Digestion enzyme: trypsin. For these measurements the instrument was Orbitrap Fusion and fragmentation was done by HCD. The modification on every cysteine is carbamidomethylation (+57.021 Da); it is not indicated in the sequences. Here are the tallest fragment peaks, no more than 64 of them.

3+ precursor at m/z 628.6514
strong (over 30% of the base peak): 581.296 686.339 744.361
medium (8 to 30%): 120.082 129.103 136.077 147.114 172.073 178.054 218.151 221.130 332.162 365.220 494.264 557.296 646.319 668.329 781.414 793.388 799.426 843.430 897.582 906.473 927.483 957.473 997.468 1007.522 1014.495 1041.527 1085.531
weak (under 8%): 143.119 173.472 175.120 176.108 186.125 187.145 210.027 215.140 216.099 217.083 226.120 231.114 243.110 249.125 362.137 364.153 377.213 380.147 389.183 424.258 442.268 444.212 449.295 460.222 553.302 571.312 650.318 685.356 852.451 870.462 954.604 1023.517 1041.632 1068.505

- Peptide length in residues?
  The peptide has 17 residues.

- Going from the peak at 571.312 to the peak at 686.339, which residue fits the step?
  The gap is 115.027, which matches aspartate (D), residue mass 115.027.

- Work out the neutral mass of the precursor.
  That works out to 1882.932 Da: (m/z − 1.00728) × 3.

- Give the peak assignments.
  147.114	y1
218.151	y2
365.220	y3
494.264	y4
581.296	y5
744.361	y6
843.430	y7
957.473	y8
1014.495	y9
1085.531	y10
442.268	b4
571.312	b5
686.339	b6
799.426	b7
870.462	b8
927.483	b9
1041.527	b10
129.103	y1-18
997.468	y9-17
1068.505	y10-17
424.258	b4-18
553.302	b5-18
668.329	b6-18
781.414	b7-18
852.451	b8-18
1023.517	b10-18
215.140	a2
172.073	internal GN
217.083	internal SE
243.110	internal AGN
362.137	internal YSE-18
364.153	internal SEF
380.147	internal YSE
444.212	internal KAED
120.082	immonium F
136.077	immonium Y

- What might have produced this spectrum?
  ELKAEDIAGNVYSEFAK
Match confidence: 99%
Could also be: -

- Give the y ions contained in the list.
  y1, y2, y3, y4, y5, y6, y7, y8, y9 and y10.

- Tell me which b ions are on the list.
  b4, b5, b6, b7, b8, b9 and b10.